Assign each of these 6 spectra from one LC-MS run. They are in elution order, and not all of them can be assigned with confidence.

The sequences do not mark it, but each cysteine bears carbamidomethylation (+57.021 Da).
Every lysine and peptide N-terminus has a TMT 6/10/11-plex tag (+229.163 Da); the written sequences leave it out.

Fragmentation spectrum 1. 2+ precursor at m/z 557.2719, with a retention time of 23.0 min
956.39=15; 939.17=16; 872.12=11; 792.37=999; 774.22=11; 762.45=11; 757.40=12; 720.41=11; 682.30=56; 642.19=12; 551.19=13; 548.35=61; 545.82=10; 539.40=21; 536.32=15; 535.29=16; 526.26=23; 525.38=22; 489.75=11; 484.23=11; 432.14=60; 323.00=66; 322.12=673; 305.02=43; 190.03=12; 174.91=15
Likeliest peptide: SDTSGDFR
Estimated confidence: 0.55
Could also be: something unlisted [0.45]
Labelled peaks: 305.02: y2-NH3; 322.12: y2; 432.14: b2; 548.35: prec-H2O 2+; 682.30: y6; 792.37: b6

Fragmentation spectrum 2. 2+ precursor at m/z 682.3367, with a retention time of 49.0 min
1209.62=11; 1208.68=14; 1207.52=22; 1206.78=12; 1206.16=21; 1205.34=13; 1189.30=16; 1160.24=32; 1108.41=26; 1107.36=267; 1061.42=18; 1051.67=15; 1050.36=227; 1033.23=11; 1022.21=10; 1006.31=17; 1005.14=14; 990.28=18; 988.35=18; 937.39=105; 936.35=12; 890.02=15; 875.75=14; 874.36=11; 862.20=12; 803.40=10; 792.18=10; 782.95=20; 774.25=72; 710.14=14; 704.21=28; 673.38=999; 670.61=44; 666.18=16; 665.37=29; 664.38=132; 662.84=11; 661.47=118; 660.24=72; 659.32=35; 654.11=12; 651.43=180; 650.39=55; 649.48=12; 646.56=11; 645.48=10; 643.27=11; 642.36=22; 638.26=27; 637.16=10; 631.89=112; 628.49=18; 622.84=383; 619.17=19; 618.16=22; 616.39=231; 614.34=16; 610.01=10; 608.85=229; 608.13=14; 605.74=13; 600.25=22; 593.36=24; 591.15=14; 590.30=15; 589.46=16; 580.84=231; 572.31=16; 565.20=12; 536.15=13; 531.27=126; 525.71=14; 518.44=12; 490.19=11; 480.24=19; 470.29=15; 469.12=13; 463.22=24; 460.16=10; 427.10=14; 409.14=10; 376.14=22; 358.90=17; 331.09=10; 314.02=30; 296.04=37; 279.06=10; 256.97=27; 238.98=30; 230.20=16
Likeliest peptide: ETAENYLGHT
Estimated confidence: 0.99
Labelled peaks: 238.98: y2-H2O; 256.97: y2; 296.04: y3-H2O; 314.02: y3; 531.27: b3; 622.84: b9 2+; 642.36: b4-H2O; 643.27: b4-H2O isotope; 660.24: b4; 673.38: prec-H2O 2+; 704.21: y6; 774.25: b5; 937.39: b6; 1050.36: b7; 1107.36: b8; 1108.41: b8 isotope

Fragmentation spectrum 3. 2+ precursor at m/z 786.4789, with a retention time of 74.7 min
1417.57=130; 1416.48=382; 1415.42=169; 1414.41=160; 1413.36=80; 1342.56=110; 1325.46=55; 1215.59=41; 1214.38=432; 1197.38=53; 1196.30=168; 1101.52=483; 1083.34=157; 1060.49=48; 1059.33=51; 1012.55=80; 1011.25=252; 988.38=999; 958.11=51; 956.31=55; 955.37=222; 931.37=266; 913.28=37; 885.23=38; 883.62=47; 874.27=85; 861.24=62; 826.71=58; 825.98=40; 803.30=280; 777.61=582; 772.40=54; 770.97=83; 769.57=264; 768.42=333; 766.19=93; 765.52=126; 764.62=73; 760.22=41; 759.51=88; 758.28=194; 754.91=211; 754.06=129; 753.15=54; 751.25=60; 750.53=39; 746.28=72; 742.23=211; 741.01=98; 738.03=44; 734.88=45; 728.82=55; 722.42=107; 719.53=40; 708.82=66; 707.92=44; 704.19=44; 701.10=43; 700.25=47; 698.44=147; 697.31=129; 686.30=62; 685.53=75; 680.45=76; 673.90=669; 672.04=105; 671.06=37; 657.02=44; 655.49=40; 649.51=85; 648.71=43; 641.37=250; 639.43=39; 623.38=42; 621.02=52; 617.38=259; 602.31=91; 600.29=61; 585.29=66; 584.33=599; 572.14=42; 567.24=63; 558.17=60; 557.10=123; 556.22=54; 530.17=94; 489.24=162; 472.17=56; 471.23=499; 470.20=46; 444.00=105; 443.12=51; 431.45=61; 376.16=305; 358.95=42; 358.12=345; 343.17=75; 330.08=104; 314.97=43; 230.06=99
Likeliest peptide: QLLGGAGEQLK
Estimated confidence: 0.99
Labelled peaks: 330.08: a1; 358.12: b1; 358.95: b1 isotope; 376.16: y1; 443.12: a2; 471.23: b2; 489.24: y2; 556.22: a3; 567.24: b3-NH3; 584.33: b3; 585.29: b3 isotope; 600.29: y3-NH3; 617.38: y3; 623.38: b4-H2O; 641.37: b4; 680.45: b5-H2O; 698.44: b5; 746.28: y4; 751.25: b6-H2O; 777.61: prec-H2O 2+; 803.30: y5; 874.27: y6; 931.37: y7; 955.37: b8; 956.31: b8 isotope; 988.38: y8; 1083.34: b9; 1101.52: y9; 1214.38: y10

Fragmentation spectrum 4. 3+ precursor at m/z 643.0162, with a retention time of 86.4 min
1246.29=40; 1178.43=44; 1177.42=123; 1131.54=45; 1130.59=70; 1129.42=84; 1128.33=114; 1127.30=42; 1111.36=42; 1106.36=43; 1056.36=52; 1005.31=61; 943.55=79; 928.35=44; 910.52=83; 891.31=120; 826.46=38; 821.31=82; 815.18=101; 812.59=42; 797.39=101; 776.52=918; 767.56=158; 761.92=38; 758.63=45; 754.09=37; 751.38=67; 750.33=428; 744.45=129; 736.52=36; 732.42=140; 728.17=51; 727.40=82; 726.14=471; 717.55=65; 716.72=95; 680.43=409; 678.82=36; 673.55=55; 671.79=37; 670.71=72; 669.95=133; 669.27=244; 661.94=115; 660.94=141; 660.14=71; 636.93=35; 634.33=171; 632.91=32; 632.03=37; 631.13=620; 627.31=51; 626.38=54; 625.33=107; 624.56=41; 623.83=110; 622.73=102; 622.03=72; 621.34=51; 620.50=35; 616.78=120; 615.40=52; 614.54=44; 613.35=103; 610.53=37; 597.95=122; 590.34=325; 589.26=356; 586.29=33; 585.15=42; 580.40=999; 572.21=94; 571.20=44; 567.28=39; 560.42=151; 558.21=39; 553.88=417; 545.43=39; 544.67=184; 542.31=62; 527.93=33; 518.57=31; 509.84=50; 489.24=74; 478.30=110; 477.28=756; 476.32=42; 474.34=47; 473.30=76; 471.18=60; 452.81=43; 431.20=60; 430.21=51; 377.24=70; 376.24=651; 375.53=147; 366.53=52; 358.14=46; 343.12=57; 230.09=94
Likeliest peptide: GLSEAGFNTACLTK
Estimated confidence: 0.99
Labelled peaks: 376.24: y1; 377.24: y1 isotope; 477.28: y2; 478.30: y2 isotope; 544.67: b9-H2O 2+; 553.88: b9 2+; 580.40: b10-H2O 2+; 589.26: b10 2+; 669.27: b11 2+ or b5-H2O; 716.72: b12-H2O 2+; 726.14: b12 2+; 732.42: y4-H2O; 744.45: b6; 750.33: y4; 751.38: y4 isotope; 767.56: b13-H2O 2+; 776.52: b13 2+; 821.31: y5 or y13 2+; 891.31: b7; 1177.42: b10; 1178.43: b10 isotope

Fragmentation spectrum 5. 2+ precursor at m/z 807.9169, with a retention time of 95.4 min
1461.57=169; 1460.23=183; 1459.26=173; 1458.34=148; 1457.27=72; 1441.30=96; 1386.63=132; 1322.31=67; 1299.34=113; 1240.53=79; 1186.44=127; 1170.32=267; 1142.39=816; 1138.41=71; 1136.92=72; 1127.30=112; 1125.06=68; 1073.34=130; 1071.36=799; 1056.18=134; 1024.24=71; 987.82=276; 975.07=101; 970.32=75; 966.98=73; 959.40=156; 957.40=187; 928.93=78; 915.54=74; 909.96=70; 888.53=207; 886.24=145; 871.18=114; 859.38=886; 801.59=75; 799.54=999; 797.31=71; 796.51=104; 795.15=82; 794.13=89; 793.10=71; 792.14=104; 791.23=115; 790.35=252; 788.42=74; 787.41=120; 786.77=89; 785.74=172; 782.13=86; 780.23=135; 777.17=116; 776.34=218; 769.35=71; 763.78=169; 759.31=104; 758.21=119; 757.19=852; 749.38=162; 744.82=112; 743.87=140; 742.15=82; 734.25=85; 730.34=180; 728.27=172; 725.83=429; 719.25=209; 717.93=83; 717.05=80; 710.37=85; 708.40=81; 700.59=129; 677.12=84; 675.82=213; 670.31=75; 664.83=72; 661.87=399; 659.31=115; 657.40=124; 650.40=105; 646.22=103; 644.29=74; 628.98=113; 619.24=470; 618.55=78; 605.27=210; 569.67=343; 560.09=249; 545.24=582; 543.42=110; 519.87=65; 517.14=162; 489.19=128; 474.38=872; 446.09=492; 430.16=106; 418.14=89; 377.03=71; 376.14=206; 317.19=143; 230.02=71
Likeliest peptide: unknown

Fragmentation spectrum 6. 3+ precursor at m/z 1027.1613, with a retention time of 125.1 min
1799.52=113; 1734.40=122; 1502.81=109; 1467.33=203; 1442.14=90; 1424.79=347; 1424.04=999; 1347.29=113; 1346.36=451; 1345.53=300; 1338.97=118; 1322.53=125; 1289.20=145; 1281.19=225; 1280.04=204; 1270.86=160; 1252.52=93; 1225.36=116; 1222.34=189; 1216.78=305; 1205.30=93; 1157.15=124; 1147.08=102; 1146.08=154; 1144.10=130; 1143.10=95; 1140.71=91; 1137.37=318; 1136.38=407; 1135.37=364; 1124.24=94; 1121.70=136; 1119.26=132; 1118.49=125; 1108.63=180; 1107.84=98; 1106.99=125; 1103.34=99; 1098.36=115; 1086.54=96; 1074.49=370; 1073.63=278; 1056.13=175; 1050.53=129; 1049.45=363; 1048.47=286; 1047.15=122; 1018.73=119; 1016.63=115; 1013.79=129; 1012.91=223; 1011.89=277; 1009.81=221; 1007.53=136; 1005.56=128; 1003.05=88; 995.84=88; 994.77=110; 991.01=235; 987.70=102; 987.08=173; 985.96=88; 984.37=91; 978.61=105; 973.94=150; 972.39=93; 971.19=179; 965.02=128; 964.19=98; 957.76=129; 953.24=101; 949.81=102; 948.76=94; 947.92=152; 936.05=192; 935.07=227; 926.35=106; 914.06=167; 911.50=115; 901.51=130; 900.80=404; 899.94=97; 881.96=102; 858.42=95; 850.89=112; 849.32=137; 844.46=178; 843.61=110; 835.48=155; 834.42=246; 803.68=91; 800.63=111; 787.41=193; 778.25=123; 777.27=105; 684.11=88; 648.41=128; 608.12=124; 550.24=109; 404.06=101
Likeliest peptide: VLDNYLTSPLPEEVDETSAEDEGISQ
Estimated confidence: 0.90
Labelled peaks: 404.06: y4; 777.27: y7; 834.42: b5; 835.48: b5 isotope; 850.89: b13 2+; 900.80: b14 2+; 935.07: y9; 957.76: b15 2+; 1048.47: b7; 1118.49: b8-NH3; 1135.37: b8; 1216.78: b20 2+; 1345.53: b10; 1424.04: b24 2+; 1467.33: b25 2+; 1734.40: y16

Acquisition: Organism of origin: Mus musculus. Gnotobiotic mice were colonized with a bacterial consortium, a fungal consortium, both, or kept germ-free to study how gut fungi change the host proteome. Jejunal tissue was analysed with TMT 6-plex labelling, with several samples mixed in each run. Sample conditions: material: jejunal tissue. The proteins underwent trypsin digestion. These are CID spectra acquired on Orbitrap Fusion Lumos. Fragment tolerance: 0.5 m/z.